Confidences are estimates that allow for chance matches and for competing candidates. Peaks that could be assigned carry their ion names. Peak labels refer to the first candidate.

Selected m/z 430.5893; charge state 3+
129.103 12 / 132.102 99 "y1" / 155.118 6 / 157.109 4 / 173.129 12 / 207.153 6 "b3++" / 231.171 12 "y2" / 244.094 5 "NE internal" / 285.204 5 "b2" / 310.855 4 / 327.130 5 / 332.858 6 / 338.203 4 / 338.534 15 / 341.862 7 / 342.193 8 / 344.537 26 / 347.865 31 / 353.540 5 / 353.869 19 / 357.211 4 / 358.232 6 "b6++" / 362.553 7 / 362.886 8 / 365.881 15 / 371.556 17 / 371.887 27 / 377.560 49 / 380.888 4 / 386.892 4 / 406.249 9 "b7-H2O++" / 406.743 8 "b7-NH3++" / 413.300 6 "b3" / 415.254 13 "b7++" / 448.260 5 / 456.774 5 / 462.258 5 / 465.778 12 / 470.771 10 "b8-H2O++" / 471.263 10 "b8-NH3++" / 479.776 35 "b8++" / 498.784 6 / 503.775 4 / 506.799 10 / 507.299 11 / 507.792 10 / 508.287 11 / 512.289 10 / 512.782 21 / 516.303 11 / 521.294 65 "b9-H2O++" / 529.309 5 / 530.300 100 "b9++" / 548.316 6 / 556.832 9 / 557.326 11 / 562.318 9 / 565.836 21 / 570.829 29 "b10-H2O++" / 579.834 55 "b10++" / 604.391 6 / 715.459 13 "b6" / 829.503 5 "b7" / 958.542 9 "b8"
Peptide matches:
1) RKKSSKNETVI: 99%
Calculated mass: 1288.7463 Da | Matched intensity: 51% | Bonds covered: 7 of 10 | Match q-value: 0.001 | Measured neutral mass: 1288.746 Da | Specificity: one end was not made by the enzyme | Stretches of unproven order: R1-K2, S4-K6

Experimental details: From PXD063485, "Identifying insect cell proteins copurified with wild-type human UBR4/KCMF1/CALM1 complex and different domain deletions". The sample was obtained from Trichoplusia ni. Sample details: strain: High Five cells; material: purified recombinant human UBR4/KCMF1/CALM1 complex with copurified insect proteins; extract: HisTrap affinity and size-exclusion purification. Protein cleavage by Asp-N. The instrument was Orbitrap Exploris 480, and the fragmentation method was HCD.